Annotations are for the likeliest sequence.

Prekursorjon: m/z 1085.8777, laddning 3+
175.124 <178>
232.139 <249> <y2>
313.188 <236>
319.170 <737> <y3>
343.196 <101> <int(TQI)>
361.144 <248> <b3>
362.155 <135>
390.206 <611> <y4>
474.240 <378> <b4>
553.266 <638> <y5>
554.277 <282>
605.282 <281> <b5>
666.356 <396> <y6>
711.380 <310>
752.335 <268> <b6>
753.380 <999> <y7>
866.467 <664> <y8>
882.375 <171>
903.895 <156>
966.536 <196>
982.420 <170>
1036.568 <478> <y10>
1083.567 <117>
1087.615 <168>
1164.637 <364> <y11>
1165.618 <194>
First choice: MTQIMFEAFNTP[Oxidation]AM[Oxidation]YVAIQAVLSLYASGR (0.65); MTQIM[Oxidation]FEAFNTPAM[Oxidation]YVAIQAVLSLYASGR (0.20)
The fragments leave the site open.
Source protein: Beta-actin-like protein 2 (ACTBL2, Q562R1)
Residues: 120-148
Protein's organism: Homo sapiens

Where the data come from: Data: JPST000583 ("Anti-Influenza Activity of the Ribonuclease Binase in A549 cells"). Species of origin: Homo sapiens. The sample: strain: A549 cell line; material: cells. Proteins were subjected to digestion with trypsin. Run on maXis.